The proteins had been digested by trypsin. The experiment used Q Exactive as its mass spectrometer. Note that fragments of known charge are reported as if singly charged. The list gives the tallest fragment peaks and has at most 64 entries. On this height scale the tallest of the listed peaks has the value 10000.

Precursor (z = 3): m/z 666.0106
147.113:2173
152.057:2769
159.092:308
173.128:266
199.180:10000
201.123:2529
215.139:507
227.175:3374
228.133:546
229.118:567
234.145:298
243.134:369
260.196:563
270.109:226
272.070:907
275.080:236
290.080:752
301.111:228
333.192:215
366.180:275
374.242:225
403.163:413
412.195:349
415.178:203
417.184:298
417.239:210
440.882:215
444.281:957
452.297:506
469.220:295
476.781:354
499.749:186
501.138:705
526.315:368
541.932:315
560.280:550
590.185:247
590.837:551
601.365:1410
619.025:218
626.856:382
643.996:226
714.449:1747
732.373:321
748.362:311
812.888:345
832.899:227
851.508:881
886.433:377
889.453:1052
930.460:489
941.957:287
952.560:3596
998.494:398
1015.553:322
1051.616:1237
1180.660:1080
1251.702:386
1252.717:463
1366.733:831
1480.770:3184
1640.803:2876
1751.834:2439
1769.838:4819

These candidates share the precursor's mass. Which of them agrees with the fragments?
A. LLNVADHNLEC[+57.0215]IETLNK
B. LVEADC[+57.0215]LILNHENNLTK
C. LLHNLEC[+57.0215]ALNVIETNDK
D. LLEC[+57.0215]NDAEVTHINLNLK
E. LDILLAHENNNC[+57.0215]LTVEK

Answer: D (LLEC[+57.0215]NDAEVTHINLNLK). How many b and y ions match? 6 for A, 2 for B, 4 for C, 18 for D and 3 for E.

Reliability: very strong
Marked peaks: y1 at 147.113; internal-VT-CO at 173.128; a2 at 199.180; internal-VT at 201.123; internal-LE-CO at 215.139; b2 at 227.175; internal-IN at 228.133; internal-EV at 229.118; internal-LE at 243.134; y2 at 260.196; internal-EC[+57.0215]-H2O at 272.070; internal-C[+57.0215]N at 275.080; internal-EC[+57.0215] at 290.080; internal-NDA at 301.111; y3 at 374.242; internal-LEC[+57.0215] at 403.163; internal-DAEV at 415.178; y8^2 at 476.781; y9^2 at 526.315; y10^2 at 590.837; y5 at 601.365; y6 at 714.449; y13-NH3^2 at 732.373; y7 at 851.508; y8 at 952.560; y9 at 1051.616; y10 at 1180.660; y11 at 1251.702; y12 at 1366.733; y13 at 1480.770; y14 at 1640.803; y15-H2O at 1751.834; y15 at 1769.838